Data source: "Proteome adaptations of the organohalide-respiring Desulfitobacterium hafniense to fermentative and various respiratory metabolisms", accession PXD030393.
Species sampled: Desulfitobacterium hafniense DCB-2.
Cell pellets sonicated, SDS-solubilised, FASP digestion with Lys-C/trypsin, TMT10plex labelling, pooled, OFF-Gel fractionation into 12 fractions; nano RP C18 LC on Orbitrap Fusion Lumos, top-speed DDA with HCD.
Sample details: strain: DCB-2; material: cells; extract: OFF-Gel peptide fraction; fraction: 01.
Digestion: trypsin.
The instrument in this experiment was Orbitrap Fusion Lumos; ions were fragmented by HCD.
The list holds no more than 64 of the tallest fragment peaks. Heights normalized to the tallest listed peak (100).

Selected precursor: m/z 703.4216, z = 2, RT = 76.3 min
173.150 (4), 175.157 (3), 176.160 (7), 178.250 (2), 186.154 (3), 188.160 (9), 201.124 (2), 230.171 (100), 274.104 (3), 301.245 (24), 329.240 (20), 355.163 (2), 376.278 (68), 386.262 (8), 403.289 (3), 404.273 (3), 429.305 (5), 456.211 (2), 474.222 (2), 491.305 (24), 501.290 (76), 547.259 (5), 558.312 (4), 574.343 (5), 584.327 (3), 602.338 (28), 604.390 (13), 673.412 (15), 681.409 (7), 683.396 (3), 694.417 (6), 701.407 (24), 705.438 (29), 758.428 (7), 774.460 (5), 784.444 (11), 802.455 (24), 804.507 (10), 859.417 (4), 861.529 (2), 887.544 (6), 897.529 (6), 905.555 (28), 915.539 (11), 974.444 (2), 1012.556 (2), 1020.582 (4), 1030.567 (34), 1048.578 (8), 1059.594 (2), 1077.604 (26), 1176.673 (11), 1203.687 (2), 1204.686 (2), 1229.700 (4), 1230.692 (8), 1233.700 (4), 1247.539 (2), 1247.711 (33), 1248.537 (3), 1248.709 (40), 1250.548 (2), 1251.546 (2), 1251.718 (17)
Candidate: (tmt)-VGDTVTIDK(tmt), probability 99%
Mods: a TMT 6/10/11-plex tag on the N-terminus and a TMT 6/10/11-plex tag on K9
Elemental formula: C56[13C]8H110N12[15N]2O20
Calculated monoisotopic mass: 1404.8230 Da
Precursor mass error: +4.0 ppm
Protein's organism: Desulfitobacterium hafniense
Observed mass: 1404.829 Da
Specificity: one end was not made by the enzyme
Assigned peaks:
230.171	cleaved tag
501.290	b(3)
376.278	y(1)
1030.567	b(8)
705.438	y(4)
905.555	y(6)
602.338	b(4)
1077.604	y(8)
802.455	b(6)
301.245	a(1)
491.305	y(2)
701.407	b(5)
329.240	b(1)
673.412	a(5)
604.390	y(3)
784.444	b(6)-18
915.539	b(7)
804.507	y(5)
386.262	b(2)
897.529	b(7)-18
887.544	y(6)-18
694.417	prec-18^2+
574.343	a(4)
774.460	a(6)
1020.582	y(7)
584.327	b(4)-18
274.104	internal GDT
683.396	b(5)-18
1012.556	b(8)-18
1059.594	y(8)-18
201.124	internal TV